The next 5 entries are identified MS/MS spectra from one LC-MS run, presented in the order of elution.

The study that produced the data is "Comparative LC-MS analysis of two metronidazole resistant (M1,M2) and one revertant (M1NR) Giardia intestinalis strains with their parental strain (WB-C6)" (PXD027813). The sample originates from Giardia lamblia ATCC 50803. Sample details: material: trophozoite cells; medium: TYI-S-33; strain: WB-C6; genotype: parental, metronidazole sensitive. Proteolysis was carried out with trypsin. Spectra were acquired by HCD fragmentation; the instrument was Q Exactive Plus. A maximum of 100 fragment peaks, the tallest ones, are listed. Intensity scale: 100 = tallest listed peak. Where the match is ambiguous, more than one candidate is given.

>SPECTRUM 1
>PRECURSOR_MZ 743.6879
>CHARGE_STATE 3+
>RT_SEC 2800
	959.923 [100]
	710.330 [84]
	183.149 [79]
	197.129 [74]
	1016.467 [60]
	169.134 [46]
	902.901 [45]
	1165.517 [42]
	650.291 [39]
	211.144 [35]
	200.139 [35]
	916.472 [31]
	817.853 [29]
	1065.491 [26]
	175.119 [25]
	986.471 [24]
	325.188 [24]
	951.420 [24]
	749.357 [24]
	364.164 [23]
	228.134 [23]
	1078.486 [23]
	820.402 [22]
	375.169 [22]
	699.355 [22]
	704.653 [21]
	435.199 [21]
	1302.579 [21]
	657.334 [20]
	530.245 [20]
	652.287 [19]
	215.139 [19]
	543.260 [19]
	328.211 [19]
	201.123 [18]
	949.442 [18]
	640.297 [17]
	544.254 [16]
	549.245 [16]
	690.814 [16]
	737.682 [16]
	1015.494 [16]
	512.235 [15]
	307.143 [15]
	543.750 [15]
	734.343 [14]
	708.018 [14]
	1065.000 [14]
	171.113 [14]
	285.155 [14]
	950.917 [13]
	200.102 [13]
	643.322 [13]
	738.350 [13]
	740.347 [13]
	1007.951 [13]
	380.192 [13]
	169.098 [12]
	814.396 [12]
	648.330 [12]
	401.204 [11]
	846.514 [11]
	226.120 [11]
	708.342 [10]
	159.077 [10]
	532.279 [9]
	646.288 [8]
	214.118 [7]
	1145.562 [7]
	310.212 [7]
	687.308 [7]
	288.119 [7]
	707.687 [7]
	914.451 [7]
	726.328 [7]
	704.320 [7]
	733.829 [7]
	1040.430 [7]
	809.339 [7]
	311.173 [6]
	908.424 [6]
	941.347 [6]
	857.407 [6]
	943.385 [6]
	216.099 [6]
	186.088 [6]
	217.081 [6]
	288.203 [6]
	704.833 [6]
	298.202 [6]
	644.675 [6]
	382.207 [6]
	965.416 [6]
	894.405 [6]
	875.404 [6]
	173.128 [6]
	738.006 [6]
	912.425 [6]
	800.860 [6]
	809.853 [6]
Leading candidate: VPINGIC[Carbamidomethyl]TAHSEEAVTNAGC[Carbamidomethyl]K as its M+1 isotope
Certainty: 99%
Bond coverage: 17 of 20
Fragment ions: 307.143 is y2 +C[Carbamidomethyl]K | 364.164 is y3 +G | 435.199 is y4 +A | 549.245 is y5 +N | 650.291 is y6 +T | 749.357 is y7 +V | 820.402 is y8 +A | 949.442 is y9 +E | 1078.486 is y10 +E | 1165.517 is y11 +S | 1302.579 is y12 +H | 687.308 is y13^2 +A | 817.853 is y15^2 +C[Carbamidomethyl]T | 902.901 is y17^2 +GI | 959.923 is y18^2 +N | 1016.467 is y19^2 +I | 1065.000 is y20^2 +P | 710.330 is y20^3 | 197.129 is b2 +VP | 310.212 is b3 +I | 532.279 is b10^2 | 640.297 is b12^2 +SE | 704.833 is b13^2 +E | 740.347 is b14^2 +A | 809.339 is y15-NH3^2 | 894.405 is y17-NH3^2 | 950.917 is y18-H2O^2 | 951.420 is y18-NH3^2 | 1007.951 is y19-NH3^2 | 169.134 is a2 | 737.682 is precursor-NH3^3 | 171.113 is int GI | 173.128 is int VT-CO | 183.149 is int PI-CO | 186.088 is int NA | 200.139 is int IN-CO | 201.123 is int VT | 211.144 is int PI | 216.099 is int TN | 217.081 is int SE | 228.134 is int IN | 285.155 is int ING | 325.188 is int PIN | 375.169 is int IC[Carbamidomethyl]T | 382.207 is int PING | 401.204 is int EAVT

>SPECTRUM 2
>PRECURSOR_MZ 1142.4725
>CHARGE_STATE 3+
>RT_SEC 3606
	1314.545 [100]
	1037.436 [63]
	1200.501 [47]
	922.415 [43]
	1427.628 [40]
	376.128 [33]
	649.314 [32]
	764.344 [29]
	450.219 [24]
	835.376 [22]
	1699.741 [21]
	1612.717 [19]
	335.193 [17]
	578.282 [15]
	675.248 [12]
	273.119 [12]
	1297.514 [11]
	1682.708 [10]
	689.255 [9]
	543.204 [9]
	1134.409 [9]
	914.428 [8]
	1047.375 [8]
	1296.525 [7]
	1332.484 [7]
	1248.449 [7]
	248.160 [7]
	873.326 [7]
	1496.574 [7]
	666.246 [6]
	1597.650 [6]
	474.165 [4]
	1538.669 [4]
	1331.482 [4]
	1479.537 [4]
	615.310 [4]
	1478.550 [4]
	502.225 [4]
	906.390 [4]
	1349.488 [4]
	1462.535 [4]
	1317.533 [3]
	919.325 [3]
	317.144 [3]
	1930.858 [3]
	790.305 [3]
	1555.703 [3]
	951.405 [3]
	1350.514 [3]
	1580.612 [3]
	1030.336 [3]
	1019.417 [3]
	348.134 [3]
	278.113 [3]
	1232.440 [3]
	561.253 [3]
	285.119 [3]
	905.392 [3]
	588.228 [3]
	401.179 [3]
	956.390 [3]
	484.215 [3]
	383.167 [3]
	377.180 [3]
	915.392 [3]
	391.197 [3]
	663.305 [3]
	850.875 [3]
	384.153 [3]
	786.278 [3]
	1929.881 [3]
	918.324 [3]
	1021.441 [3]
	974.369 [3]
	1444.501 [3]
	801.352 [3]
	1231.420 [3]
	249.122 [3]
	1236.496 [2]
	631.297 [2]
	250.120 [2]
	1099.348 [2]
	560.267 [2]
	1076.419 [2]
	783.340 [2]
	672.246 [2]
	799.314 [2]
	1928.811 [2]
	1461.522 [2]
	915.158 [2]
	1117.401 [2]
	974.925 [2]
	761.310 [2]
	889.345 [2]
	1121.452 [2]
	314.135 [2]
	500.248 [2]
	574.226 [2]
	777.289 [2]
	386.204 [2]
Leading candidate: TNC[Carbamidomethyl]PTDNDESNTFTQSGQINYDSADAQDSTK as its M+1 isotope
Certainty: 99%
Bond coverage: 24 of 30
Fragment ions: 248.160 is y2 +TK | 335.193 is y3 +S | 450.219 is y4 +D | 578.282 is y5 +Q | 649.314 is y6 +A | 764.344 is y7 +D | 835.376 is y8 +A | 922.415 is y9 +S | 1037.436 is y10 +D | 1200.501 is y11 +Y | 1314.545 is y12 +N | 1427.628 is y13 +I | 1555.703 is y14 +Q | 1612.717 is y15 +G | 1699.741 is y16 +S | 376.128 is b3 +TNC[Carbamidomethyl] | 574.226 is b5 +PT | 689.255 is b6 +D | 918.324 is b8 +ND | 1047.375 is b9 +E | 1134.409 is b10 +S | 1248.449 is b11 +N | 1349.488 is b12 +T | 1496.574 is b13 +F | 560.267 is y5-H2O | 561.253 is y5-NH3 | 631.297 is y6-H2O | 905.392 is y9-NH3 | 1019.417 is y10-H2O | 1296.525 is y12-H2O | 1297.514 is y12-NH3 | 1538.669 is y14-NH3 | 1682.708 is y16-NH3 | 786.278 is b7-NH3 | 1030.336 is b9-NH3 | 1231.420 is b11-NH3 | 1331.482 is b12-H2O | 1332.484 is b12-NH3 | 1478.550 is b13-H2O | 1479.537 is b13-NH3 | 348.134 is a3 | 249.122 is int TF | 250.120 is int NY-CO | 273.119 is int QSG | 278.113 is int NY | 314.135 is int PTD | 317.144 is int TQS | 377.180 is int FTQ | 386.204 is int SGQI | 391.197 is int INY | 401.179 is int QSGQ | 474.165 is int C[Carbamidomethyl]PTD | 543.204 is int PTDND | 672.246 is int PTDNDE | 906.390 is y9-NH3 isotope | 919.325 is b8 isotope

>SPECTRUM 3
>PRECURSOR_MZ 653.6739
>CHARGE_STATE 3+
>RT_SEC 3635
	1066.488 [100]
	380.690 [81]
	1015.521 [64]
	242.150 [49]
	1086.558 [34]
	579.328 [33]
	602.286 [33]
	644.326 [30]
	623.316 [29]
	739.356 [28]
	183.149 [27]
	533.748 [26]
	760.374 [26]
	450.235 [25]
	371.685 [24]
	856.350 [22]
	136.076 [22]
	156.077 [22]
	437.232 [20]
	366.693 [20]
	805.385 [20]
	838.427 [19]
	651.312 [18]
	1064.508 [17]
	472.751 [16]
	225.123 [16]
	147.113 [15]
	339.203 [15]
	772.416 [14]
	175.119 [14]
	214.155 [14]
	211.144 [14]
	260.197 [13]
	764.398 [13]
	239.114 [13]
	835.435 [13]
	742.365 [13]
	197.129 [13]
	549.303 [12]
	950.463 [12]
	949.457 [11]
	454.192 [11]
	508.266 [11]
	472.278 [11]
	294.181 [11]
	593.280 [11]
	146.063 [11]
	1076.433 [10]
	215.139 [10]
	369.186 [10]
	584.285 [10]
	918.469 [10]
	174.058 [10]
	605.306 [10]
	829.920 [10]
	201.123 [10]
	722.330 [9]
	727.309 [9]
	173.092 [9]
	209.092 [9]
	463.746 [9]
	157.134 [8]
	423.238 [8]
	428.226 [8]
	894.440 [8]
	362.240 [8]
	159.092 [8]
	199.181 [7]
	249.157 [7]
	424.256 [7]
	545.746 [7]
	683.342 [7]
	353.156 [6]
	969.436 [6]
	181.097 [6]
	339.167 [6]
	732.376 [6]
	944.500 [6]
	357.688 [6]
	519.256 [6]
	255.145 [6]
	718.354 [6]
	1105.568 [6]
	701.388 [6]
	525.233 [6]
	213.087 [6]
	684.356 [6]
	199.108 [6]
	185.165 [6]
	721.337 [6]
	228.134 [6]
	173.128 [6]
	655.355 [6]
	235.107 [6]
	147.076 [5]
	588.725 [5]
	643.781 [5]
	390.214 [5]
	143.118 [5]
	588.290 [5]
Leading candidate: HTVLGDHIAPLSAQEGWK
Certainty: 99%
Bond coverage: 11 of 17
Fragment ions: 147.113 is y1 +K | 390.214 is y3 +GW | 519.256 is y4 +E | 718.354 is y6 +AQ | 805.385 is y7 +S | 918.469 is y8 +L | 1015.521 is y9 +P | 508.266 is y9^2 | 1086.558 is y10 +A | 239.114 is b2 +HT | 623.316 is b6 | 760.374 is b7 +H | 380.690 is b7^2 | 437.232 is b8^2 +I | 944.500 is b9 +A | 472.751 is b9^2 | 605.306 is b6-H2O | 742.365 is b7-H2O | 371.685 is b7-H2O^2 | 428.226 is b8-H2O^2 | 463.746 is b9-H2O^2 | 732.376 is a7 | 159.092 is immonium W

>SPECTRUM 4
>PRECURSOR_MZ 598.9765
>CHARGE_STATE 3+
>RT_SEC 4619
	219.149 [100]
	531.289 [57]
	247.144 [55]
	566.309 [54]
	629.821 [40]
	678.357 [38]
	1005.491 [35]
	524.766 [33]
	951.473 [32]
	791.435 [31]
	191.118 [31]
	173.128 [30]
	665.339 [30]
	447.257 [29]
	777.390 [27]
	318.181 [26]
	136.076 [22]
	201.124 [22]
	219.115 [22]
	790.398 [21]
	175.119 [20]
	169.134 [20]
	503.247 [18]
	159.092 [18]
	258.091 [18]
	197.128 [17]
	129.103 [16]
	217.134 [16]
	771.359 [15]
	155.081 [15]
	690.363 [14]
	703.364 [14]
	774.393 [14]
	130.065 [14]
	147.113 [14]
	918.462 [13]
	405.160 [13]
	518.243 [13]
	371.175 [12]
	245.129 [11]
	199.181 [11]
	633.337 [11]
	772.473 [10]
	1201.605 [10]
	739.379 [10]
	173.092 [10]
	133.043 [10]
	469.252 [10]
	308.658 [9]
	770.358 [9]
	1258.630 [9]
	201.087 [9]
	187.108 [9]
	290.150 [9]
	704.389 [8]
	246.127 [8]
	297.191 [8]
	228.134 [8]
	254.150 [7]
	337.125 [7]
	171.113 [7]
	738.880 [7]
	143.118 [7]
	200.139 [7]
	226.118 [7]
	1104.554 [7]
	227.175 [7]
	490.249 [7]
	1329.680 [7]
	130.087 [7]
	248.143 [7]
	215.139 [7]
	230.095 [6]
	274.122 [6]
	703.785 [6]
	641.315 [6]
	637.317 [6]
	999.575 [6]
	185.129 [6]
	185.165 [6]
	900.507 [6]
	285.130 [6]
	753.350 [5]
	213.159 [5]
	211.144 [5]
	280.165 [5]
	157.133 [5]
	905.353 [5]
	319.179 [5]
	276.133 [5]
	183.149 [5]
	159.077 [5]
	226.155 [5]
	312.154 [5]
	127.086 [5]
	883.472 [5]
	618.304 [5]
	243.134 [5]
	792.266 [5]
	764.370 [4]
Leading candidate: FVAFAGPVSQSHPFFR as its M+1 isotope
Certainty: 99%
Bond coverage: 13 of 15
Fragment ions: 175.119 is y1 +R | 469.252 is y3 +FF | 566.309 is y4 +P | 703.364 is y5 +H | 790.398 is y6 +S | 918.462 is y7 +Q | 1005.491 is y8 +S | 503.247 is y8^2 | 1104.554 is y9 +V | 1201.605 is y10 +P | 1258.630 is y11 +G | 629.821 is y11^2 | 1329.680 is y12 +A | 665.339 is y12^2 | 738.880 is y13^2 +F | 774.393 is y14^2 +A | 247.144 is b2 +FV | 318.181 is b3 +A | 690.363 is b7 | 219.149 is a2 | 226.118 is int AGP | 254.150 is int GPV | 276.133 is int FAG | 290.150 is int AFA | 739.379 is y13^2 isotope

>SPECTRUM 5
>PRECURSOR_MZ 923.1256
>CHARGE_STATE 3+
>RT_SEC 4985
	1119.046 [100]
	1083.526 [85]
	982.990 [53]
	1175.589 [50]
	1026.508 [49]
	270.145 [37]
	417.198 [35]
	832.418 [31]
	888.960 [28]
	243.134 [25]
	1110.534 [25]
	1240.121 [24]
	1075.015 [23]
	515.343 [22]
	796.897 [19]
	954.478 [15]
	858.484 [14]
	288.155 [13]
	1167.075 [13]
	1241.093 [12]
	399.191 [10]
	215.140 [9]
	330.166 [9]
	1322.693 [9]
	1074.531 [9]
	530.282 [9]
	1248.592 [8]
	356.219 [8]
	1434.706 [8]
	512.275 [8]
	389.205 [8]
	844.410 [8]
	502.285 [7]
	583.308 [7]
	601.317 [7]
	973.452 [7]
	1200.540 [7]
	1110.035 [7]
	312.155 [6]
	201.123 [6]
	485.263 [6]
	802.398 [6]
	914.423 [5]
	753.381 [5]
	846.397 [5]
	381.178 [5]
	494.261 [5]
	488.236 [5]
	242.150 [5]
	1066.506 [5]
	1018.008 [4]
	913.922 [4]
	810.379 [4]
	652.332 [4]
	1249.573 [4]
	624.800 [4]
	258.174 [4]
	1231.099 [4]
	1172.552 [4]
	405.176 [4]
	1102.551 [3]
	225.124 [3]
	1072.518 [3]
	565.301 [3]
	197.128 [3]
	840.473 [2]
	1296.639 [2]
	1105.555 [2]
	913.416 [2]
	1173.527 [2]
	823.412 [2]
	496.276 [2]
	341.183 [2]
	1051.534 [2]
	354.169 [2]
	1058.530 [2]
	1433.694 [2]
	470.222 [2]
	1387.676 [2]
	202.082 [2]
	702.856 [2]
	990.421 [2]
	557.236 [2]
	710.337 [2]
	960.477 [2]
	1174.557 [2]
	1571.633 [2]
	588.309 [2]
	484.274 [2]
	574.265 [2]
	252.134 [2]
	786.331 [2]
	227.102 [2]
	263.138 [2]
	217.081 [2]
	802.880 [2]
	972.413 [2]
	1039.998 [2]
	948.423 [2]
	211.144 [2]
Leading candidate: SSLELANSGMLASTTGATTDEVDALRR as its M+1 isotope
Certainty: 99%
Bond coverage: 17 of 26
Fragment ions: 515.343 is y4 | 258.174 is y4^2 | 858.484 is y7 +EVD | 1175.589 is y10 +TTD | 588.309 is y10^2 | 652.332 is y12^2 +GA | 702.856 is y13^2 +T | 753.381 is y14^2 +T | 796.897 is y15^2 +S | 832.418 is y16^2 +A | 888.960 is y17^2 +L | 954.478 is y18^2 +M | 982.990 is y19^2 +G | 1026.508 is y20^2 +S | 1083.526 is y21^2 +N | 1119.046 is y22^2 +A | 1240.121 is y24^2 +EL | 288.155 is b3 +SSL | 417.198 is b4 +E | 530.282 is b5 +L | 601.317 is b6 +A | 802.398 is b8 +NS | 1296.639 is b26^2 | 356.219 is y6-H2O^2 | 840.473 is y7-H2O | 1387.676 is y13-NH3 | 823.412 is y16-H2O^2 | 1074.531 is y21-H2O^2 | 1075.015 is y21-NH3^2 | 1110.035 is y22-H2O^2 | 1110.534 is y22-NH3^2 | 1167.075 is y23-NH3^2 | 1231.099 is y24-H2O^2 | 270.145 is b3-H2O | 399.191 is b4-H2O | 512.275 is b5-H2O | 583.308 is b6-H2O | 389.205 is a4 | 502.285 is a5 | 201.123 is int SL | 202.082 is int NS | 215.140 is int LE-CO | 217.081 is int TD | 225.124 is int LE-H2O | 243.134 is int LE | 312.155 is int SLE-H2O | 330.166 is int SLE